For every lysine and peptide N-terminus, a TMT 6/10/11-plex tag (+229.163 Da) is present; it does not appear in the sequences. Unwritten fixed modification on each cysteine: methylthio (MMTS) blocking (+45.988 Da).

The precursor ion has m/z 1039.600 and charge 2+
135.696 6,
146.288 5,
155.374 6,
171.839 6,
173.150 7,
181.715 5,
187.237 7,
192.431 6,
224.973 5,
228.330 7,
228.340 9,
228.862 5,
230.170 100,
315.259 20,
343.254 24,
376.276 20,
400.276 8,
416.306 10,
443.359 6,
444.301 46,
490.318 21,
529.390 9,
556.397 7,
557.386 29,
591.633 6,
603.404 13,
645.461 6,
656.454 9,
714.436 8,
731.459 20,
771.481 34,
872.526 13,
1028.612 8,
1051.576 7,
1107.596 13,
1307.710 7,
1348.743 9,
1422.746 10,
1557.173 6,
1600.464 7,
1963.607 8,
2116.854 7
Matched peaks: 376.276 -> y1, 490.318 -> y2, 603.404 -> y3, 731.459 -> y4, 1107.596 -> y8, 1307.710 -> y10, 1422.746 -> y11, 343.254 -> b1, 444.301 -> b2, 557.386 -> b3, 656.454 -> b4, 771.481 -> b5, 872.526 -> b6, 1028.612 -> b8, 714.436 -> y4-NH3, 315.259 -> a1, 416.306 -> a2, 529.390 -> a3, 230.170 -> whole tag
Ranking:
1. LTIVDTVGFGDQINK, probability 0.99
Modified residues: only the fixed ones
Chemical formula: C88[13C]8H158N20[15N]2O28
Calculated monoisotopic mass: 2077.1825 Da
Backbone bonds with an ion: 12 of 14
Protein match: Septin 11 (SEPTIN11, A0A5F9CT31)
Protein's organism: Oryctolagus cuniculus
Precursor neutral mass: 2077.185 Da
Residues the ladder does not order: F9-D11

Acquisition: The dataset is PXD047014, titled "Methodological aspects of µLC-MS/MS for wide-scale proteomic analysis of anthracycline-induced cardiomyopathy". The sample derives from Oryctolagus cuniculus. The study tests whether microflow LC-MS/MS can replace nanoflow LC-MS/MS for deep TMT-based proteomics, applied to rabbit left ventricular myocardium from severe daunorubicin-induced cardiomyopathy. Three daunorubicin-treated and three saline control rabbits were TMT-labelled, pooled, and analysed after 1D or 2D (high-pH fractionation) separation. LV myocardium lysed in SDC/urea, TCEP/MMTS, acetone precipitation, Lys-C/trypsin digestion, TMT 10-plex labelling and pooling, high-pH reversed-phase fractionation, microflow (HALO C18, 1 mm) or nanoflow LC on Q Exactive Plus, positive mode MS2. Recorded for this sample: strain: New Zealand White; material: left ventricular myocardium; tmt channels: daunorubicin-treated and saline control, 3 animals each. The digestion used trypsin. MS/MS fragmentation: HCD.